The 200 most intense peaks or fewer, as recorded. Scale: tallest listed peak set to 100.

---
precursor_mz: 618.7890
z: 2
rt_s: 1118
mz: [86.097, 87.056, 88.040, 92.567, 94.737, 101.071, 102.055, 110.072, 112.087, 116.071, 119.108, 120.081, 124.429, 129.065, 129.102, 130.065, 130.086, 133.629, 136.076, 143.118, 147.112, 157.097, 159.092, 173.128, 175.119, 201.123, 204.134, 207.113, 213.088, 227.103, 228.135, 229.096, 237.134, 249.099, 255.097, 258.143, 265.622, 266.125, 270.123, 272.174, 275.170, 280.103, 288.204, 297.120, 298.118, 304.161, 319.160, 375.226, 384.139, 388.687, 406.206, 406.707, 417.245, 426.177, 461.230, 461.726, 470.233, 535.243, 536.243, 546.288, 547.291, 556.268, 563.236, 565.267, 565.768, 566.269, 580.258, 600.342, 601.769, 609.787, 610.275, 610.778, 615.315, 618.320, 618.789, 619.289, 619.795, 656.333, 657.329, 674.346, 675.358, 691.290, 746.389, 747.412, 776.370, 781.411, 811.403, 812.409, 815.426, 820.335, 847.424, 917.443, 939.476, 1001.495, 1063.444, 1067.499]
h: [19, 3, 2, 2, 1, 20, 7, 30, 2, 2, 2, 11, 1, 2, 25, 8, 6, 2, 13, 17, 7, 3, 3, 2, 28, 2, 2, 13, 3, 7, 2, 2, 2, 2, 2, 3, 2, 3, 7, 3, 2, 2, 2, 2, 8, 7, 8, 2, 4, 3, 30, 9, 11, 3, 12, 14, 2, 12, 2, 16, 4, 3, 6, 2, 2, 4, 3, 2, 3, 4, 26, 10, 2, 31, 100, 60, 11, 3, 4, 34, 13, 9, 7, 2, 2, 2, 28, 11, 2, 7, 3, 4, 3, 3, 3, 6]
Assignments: 86.097 imm. L/I, 101.071 imm. Q, 102.055 imm. E, 110.072 imm. H, 112.087 imm. R-NH3, 159.092 imm. W, 175.119 y1, 266.125 int. QH, 270.123 a2, 298.118 b2, 304.161 y2, 406.206 y6²⁺, 406.707 y6²⁺ M+1, 417.245 y3, 426.177 b3, 461.230 y7-H2O²⁺, 461.726 y7-NH3²⁺, 470.233 y7²⁺, 535.243 a4, 536.243 a4 M+1, 546.288 y4, 547.291 y4 M+1, 563.236 b4, 580.258 int. WQHQ, 609.787 prec-H2O²⁺, 610.275 prec-NH3²⁺, 610.778 prec-NH3²⁺ M+1, 618.789 prec²⁺, 619.289 prec²⁺ M+1, 619.795 prec²⁺ M+2, 656.333 y5-H2O, 674.346 y5, 691.290 b5, 811.403 y6, 812.409 y6 M+1, 820.335 b6
Likeliest peptide: (pyro)-QWQHQELER - 99%
Modifications: cyclisation to pyroglutamate on the N-terminus | Elemental formula: C54H77N17O17 | Monoisotopic mass: 1235.5683 Da | Mass error: -3.9 ppm | Matched intensity: 67% | Cleavages seen: 7 of 8 | Species: Homo sapiens | Observed mass: 1235.563 Da

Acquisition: The sample was prepared from Homo sapiens. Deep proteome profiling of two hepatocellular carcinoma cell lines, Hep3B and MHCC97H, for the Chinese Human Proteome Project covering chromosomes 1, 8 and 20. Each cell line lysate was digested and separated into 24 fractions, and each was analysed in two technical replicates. Sample details: run type: fraction series; strain: MHCC97H; material: cells; health: hepatocellular carcinoma; method: Q Exactive, data-dependent LC-MS/MS; fraction: fraction 21. Ion dissociation was performed by HCD.